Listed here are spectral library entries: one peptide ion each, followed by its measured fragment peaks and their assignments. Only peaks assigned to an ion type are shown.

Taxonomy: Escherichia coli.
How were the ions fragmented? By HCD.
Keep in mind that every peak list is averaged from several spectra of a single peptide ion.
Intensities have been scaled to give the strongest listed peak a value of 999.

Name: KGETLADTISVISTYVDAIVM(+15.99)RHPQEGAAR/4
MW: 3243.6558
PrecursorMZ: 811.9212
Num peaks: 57
263.141 91 YV internal
364.688 103 y7++
374.214 80 y4
408.709 59 b8++
456.246 45 b9-H2O++
465.250 40 b9++
484.590 45 y13+++
499.761 295 b10-H2O++
508.767 152 b10++
529.298 73 b5
549.296 231 b11-H2O++
558.300 42 b11++
600.336 87 b6
602.322 49 y11-CH4SO++
610.309 53 y16+++
614.843 79 b12++
634.320 79 y11++
643.992 60 y17+++
649.355 40 b13-H2O++
658.359 42 b13++
658.862 64 y12-CH4SO++
673.002 103 y18+++
690.865 94 y12++
694.382 162 y13-CH4SO++
710.697 98 y19+++
715.361 184 b7
726.380 288 y13++
728.368 109 y7
751.894 204 y14-CH4SO++
783.894 357 y14++
798.399 130 b8-H2O
816.409 396 b8
833.428 426 y15++
882.961 200 y16-CH4SO++
911.484 69 b9-H2O
914.961 368 y16++
929.494 254 b9
933.485 197 y17-CH4SO++
965.484 374 y17++
977.001 519 y18-CH4SO++
998.516 539 b10-H2O
999.992 62 y18-H2O++
1000.504 150 b28+++
1009.000 999 y18++
1016.526 387 b10
1033.544 235 y19-CH4SO++
1057.038 46 y19-NH3++
1065.542 472 y19++
1083.078 52 y20-CH4SO++
1087.593 41 a11
1097.584 219 b11-H2O
1115.083 101 y20++
1115.592 716 b11
1126.594 114 y21-CH4SO++
1158.593 230 y21++
1228.678 123 b12
1398.749 54 b14-H2O
Confidence: confident, 99%

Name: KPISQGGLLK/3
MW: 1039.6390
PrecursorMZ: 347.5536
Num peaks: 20
101.071 239 imm Q
129.102 999 y1-H2O
130.087 509 y1-NH3
147.113 991 y1
209.128 347 b2-NH3
226.155 608 b2
228.135 322 GGL internal
242.186 147 y2-H2O
260.197 678 y2
273.123 107 SQG internal
298.176 113 PIS internal
321.228 471 b3-H2O
339.239 639 b3
373.280 126 y3
426.270 382 b4
430.301 266 y4
487.324 772 y5
598.358 515 y6-NH3
668.376 88 b7
685.388 94 y7-NH3
Confidence: confident, 99%